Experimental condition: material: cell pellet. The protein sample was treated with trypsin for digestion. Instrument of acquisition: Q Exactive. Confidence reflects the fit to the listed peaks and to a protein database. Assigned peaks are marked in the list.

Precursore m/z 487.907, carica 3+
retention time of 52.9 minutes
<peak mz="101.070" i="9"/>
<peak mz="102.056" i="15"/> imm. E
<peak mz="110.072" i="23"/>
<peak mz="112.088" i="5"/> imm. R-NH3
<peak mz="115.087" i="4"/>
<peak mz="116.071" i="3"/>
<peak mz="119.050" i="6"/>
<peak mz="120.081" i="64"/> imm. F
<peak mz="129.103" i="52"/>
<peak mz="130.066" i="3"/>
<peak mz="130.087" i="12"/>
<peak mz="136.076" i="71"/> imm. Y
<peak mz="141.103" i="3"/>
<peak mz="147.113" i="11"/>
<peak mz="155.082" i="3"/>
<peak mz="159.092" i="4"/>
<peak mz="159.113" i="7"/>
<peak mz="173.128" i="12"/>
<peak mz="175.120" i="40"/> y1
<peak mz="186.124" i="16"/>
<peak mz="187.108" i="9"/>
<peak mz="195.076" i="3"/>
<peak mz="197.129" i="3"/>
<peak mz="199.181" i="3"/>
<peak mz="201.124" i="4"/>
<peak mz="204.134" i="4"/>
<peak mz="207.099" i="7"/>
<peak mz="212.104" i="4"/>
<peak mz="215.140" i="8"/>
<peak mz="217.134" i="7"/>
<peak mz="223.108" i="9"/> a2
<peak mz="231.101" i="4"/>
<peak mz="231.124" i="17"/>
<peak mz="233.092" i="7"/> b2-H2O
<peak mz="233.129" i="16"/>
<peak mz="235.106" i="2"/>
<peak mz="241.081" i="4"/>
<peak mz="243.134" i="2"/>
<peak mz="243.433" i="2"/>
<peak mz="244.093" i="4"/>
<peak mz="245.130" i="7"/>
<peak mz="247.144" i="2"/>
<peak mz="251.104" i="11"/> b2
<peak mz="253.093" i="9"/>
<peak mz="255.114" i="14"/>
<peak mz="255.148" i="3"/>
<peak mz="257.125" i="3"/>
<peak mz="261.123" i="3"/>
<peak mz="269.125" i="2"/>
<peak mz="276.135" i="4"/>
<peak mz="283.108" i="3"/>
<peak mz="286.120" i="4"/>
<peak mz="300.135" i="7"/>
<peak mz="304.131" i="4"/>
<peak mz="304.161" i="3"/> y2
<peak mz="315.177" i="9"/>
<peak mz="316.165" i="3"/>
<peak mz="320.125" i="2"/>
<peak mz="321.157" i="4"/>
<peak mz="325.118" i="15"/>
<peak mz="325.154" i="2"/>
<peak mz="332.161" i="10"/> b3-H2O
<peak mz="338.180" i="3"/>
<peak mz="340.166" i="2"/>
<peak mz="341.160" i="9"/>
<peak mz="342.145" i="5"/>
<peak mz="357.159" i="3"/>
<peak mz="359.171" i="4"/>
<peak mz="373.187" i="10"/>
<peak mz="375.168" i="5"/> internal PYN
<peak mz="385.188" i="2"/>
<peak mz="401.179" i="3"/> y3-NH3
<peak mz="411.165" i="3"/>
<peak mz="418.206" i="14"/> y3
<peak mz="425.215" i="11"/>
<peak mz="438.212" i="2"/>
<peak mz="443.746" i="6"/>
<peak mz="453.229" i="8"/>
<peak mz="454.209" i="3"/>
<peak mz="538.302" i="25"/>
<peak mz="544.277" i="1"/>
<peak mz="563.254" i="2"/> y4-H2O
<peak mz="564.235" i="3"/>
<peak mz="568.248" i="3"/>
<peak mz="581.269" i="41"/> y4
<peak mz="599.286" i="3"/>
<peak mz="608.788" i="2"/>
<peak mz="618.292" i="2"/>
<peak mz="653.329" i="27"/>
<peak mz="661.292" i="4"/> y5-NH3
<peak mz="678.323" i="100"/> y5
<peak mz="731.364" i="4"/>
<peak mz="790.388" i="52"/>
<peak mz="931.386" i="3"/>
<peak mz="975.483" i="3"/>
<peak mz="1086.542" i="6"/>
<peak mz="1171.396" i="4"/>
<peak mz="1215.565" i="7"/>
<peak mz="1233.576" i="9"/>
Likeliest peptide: YSVFSSIPYNER [99%]
Mods: none
Chemical formula: C67H96N16O21
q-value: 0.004
Neutral mass: 1460.699 Da
Residues the ladder does not order: Y1-S2, V3-I7
Further peaks fit a co-eluting peptide: NPFQILEEGKHDISYR [z=4] - 212.104 [b2], 359.171 [b3], 425.215 [y3], 538.302 [y4], 653.329 [y5], 790.388 [y6]